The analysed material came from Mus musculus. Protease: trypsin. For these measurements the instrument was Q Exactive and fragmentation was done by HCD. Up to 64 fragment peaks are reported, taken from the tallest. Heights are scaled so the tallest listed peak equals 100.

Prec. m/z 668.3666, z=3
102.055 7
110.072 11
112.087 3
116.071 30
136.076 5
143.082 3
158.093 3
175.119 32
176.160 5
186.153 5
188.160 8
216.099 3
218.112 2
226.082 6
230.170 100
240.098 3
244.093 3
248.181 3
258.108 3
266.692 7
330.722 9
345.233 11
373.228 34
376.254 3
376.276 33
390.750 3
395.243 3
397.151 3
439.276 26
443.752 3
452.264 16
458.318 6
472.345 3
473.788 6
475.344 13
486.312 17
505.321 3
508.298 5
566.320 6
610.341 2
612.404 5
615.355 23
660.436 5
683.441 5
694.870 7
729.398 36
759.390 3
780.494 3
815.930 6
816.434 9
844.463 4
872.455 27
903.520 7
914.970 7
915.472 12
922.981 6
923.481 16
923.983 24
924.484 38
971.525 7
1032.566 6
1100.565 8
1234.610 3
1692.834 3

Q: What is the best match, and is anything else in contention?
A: (tmt)-E(me)LENE(me)VENEQK(tmt)R
Match confidence: 90%
Other candidates: none

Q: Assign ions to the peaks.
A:
ion	m/z
immonium E	102.055
immonium R-NH3	112.087
y1-NH3	158.093
y1	175.119
EN-CO internal	216.099
EN-H2O internal	226.082
whole tag	230.170
NE(me)-H2O internal	240.098
EN internal	244.093
NE(me) internal	258.108
y2++	266.692
y3++	330.722
a1	345.233
b1	373.228
y4++	395.243
y5-NH3++	443.752
y5++	452.264
a2	458.318
b2	486.312
y7++	566.320
b3	615.355
y3	660.436
y9++	694.870
b4	729.398
y10++	759.390
y11++	815.930
y11++ 13C	816.434
a5	844.463
b5	872.455
y5	903.520
b6	971.525
y6	1032.566
b7	1100.565

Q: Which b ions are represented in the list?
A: b1, b2, b3, b4, b5, b6 and b7.

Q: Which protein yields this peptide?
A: Myosin-4 (Myh4, Q5SX39), residues 1825 to 1836 (other genes whose proteins hold it: 1).

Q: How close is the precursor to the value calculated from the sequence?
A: A theoretical m/z of 668.3652 puts the error at +2.1 ppm.

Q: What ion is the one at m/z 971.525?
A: m/z: 971.525 | Ion: b6 | Description: the first 6 residues (ELENEV), charge 1+